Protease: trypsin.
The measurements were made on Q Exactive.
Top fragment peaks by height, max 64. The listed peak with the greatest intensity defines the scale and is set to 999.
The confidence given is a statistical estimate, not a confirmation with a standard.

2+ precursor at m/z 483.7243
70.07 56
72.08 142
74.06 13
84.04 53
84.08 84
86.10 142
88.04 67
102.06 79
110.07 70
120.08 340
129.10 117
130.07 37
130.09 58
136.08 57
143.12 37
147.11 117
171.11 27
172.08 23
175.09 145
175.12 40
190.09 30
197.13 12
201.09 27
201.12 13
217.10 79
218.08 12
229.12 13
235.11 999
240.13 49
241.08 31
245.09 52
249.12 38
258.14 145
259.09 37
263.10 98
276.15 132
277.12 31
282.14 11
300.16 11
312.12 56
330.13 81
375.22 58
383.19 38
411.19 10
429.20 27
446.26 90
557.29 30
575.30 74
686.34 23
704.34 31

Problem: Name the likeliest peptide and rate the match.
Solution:
#1 DFEEAVEK	0.99

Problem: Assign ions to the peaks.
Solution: 235.11 a2; 120.08 Imm-F; 258.14 y2-H2O; 72.08 Imm-V; 276.15 y2; 129.10 y1-H2O; 147.11 y1; 263.10 b2; 446.26 y4; 84.08 Imm-K-NH3; 330.13 internal-EEA; 102.06 Imm-E; 575.30 y5; 88.04 a1; 130.09 y1-NH3; 375.22 y3; 312.12 internal-EEA-H2O; 84.04 Imm-E-H2O; 245.09 b2-H2O; 249.12 internal-FE-CO; 259.09 internal-EE; 143.12 internal-AV-CO; 241.08 internal-EE-H2O; 704.34 y6; 277.12 internal-FE; 557.29 y5-H2O; 429.20 internal-EEAV; 201.09 internal-EA; 171.11 internal-AV; 686.34 y6-H2O; 201.12 internal-VE-CO; 229.12 internal-VE; 300.16 internal-EAV; 282.14 internal-EAV-H2O

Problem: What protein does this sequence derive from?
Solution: Aldehyde-alcohol dehydrogenase (adhE, A0A2T9QFM1), residues 348 to 355 (not unique: other genes encoding it, 1).